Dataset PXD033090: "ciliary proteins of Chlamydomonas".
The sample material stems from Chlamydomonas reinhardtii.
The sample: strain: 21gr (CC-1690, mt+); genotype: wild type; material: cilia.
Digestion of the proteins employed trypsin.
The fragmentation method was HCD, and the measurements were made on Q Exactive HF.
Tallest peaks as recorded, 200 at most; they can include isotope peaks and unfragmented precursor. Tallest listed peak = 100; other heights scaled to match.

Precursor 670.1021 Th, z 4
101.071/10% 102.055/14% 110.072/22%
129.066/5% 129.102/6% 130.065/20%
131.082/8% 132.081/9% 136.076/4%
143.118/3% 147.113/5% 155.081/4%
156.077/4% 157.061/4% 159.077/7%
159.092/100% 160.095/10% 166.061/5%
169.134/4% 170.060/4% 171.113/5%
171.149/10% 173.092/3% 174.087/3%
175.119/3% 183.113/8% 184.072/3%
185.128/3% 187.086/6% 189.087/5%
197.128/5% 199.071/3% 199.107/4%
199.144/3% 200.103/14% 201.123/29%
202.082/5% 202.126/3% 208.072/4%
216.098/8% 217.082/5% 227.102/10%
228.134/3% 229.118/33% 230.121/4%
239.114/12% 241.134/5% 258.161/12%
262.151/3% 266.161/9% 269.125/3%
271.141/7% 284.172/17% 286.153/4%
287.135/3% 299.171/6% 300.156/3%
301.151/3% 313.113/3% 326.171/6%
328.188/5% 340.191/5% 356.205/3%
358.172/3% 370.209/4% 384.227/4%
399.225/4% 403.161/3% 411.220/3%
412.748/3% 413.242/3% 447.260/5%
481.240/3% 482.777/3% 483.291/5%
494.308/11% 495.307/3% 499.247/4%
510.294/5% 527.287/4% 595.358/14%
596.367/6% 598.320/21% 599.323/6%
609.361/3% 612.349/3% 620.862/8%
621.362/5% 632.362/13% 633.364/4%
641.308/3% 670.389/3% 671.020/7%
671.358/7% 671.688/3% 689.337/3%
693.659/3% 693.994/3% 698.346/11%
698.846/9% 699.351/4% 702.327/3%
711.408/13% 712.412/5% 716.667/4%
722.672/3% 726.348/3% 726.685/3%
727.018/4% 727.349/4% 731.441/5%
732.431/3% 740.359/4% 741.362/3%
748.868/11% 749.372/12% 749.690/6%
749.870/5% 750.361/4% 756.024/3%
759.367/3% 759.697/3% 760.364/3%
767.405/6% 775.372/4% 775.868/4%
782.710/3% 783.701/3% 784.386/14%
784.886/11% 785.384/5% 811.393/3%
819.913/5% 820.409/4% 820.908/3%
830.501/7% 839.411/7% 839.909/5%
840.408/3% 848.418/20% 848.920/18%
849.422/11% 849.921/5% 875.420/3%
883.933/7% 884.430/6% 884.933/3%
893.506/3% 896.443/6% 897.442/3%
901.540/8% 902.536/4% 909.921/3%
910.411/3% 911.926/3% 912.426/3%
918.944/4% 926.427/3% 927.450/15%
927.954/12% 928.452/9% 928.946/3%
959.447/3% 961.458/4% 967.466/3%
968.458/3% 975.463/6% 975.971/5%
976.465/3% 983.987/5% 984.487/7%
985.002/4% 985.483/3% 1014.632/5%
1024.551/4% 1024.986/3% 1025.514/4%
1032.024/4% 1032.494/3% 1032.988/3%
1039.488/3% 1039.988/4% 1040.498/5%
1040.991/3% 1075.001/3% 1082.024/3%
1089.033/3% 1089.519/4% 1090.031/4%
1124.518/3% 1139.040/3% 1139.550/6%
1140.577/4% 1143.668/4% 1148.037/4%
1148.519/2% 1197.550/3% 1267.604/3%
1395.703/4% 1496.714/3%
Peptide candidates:
1. VEVAQALLSAGAATGAQDKEGDTPLHK (99%)
Modifications: none | Formula: C114H189N33O41 | Theoretical neutral mass: 2676.3719 Da | Intensity explained: 49% | Cleavages seen: 23 of 26 | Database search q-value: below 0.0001 | Taxon: Chlamydomonas reinhardtii | Residues the ladder does not order: V1-E2, G15-A16, P24-L25
Fragment assignments: b(2) at 229.12, a(2) at 201.12, Imm-H at 110.07, b(6) at 598.32, y(17)^2 at 848.42, y(17)^2 iso1 at 848.92, y(2) at 284.17, y(19)^2 at 927.45, internal AGA at 200.10, y(15)^2 at 784.39, Imm-E at 102.06, y(5) at 595.36, b(7) at 711.41, y(14)^2 iso1 at 749.37, y(19)^2 iso1 at 927.95, y(13)^2 at 698.35, y(15)^2 iso1 at 784.89, y(14)^2 at 748.87, y(17)^2 iso2 at 849.42, y(4) at 494.31, Imm-Q at 101.07, y(19)^2 iso2 at 928.45, y(2)-H2O at 266.16, y(13)^2 iso1 at 698.85, internal SAG at 216.10, internal AQA at 271.14, y(18)^2 at 883.93, b(21)^2 at 984.49, y(17)-H2O^2 at 839.41, y(8) at 896.44, b(6) iso1 at 599.32, y(5) iso1 at 596.37, y(7) at 767.41, y(20)-NH3^2 at 975.46, internal VAQ at 299.17, y(10) at 1139.55, y(1)-H2O at 129.10, y(18)^2 iso1 at 884.43, b(3) at 328.19, y(14)^2 iso2 at 749.87, b(7) iso1 at 712.41, y(17)-H2O^2 iso1 at 839.91, y(15)^2 iso2 at 785.38, y(16)^2 at 819.91, y(1) at 147.11, y(20)-NH3^2 iso1 at 975.97, y(17)^2 iso3 at 849.92, y(20)^2 at 983.99, y(13) at 1395.70, b(2) iso1 at 230.12, y(9) at 1024.55, y(13)^2 iso2 at 699.35, y(15)-H2O^2 at 775.37, b(4) at 399.23, internal VAQA at 370.21, y(16)^2 iso1 at 820.41, internal AQAL at 384.23, b(5) at 527.29, y(21)-NH3^2 at 1032.02, y(14)-NH3^2 at 740.36, y(19)-NH3^2 at 918.94, y(15)-H2O^2 iso1 at 775.87, internal TGAQ at 358.17, y(13)-H2O^2 at 689.34, internal GAAT at 301.15, y(18)-NH3^2 at 875.42, y(4) iso1 at 495.31, y(18)^2 iso2 at 884.93, y(14) at 1496.71, internal EVA at 300.16, y(8) iso1 at 897.44, y(17)-H2O^2 iso2 at 840.41, a(2) iso1 at 202.13, y(16)-NH3^2 at 811.39, y(19)^2 iso3 at 928.95, y(16)^2 iso2 at 820.91, internal SAGA at 287.14, b(9)-H2O at 893.51, y(11) at 1267.60, y(20)-NH3^2 iso2 at 976.47
Likely interfering peptide: VPELAVVPSTSLK (2+, m/z 670.40): b(2) at 197.13, b(3) at 326.17, b(5) at 510.29, b(6) at 609.36, y(6) at 632.36, y(8) at 830.50, y(9) at 901.54, y(11) at 1143.67